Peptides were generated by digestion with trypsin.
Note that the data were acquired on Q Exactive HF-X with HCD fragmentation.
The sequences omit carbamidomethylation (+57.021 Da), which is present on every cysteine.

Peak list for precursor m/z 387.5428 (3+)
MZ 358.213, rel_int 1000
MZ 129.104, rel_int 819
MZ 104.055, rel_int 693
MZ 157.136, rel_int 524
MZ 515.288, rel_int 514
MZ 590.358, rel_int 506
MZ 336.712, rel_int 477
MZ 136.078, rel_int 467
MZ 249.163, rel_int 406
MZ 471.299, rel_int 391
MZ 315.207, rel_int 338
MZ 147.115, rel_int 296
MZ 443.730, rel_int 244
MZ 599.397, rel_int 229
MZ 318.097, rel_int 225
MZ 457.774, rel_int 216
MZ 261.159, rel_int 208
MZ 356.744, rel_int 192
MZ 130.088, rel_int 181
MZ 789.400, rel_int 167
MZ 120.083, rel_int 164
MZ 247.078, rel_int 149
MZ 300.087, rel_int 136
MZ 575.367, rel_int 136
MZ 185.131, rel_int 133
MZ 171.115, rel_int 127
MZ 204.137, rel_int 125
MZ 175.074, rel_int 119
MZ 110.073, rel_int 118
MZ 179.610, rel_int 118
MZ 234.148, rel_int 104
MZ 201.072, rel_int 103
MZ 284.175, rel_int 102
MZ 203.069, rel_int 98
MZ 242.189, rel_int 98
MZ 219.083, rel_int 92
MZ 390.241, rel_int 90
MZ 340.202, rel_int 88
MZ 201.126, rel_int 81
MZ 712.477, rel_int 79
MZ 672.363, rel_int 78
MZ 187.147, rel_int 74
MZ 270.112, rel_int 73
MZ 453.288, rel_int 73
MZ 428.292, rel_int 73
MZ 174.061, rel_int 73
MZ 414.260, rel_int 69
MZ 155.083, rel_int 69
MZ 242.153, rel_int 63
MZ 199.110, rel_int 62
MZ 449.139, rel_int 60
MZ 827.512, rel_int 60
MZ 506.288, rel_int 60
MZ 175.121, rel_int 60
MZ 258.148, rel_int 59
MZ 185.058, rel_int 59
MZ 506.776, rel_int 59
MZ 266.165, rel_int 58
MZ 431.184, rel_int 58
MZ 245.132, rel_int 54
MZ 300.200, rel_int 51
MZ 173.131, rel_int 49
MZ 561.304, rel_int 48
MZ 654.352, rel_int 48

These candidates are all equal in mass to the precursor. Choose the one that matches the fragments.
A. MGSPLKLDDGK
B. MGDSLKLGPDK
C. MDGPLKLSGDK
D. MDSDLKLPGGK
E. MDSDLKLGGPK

Choose D, MDSDLKLPGGK.

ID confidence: 99%
Annotation:
Imm-M	104.055
y1-H2O	129.104
y1-NH3	130.088
y1	147.115
internal-PG	155.083
internal-DS-CO	175.074
y4++	179.610
internal-DS-H2O	185.058
internal-DS	203.069
y2	204.137
a2	219.083
internal-LK	242.189
b2	247.078
y3	261.159
internal-DSD-H2O	300.087
y6++	300.200
internal-DSD	318.097
y4-H2O	340.202
y7++	356.744
y4	358.213
y8++	414.260
internal-DSDL	431.184
b4	449.139
y9++	457.774
y5	471.299
y10-H2O++	506.288
y10-NH3++	506.776
y10++	515.288
y6	599.397
y7	712.477
y8	827.512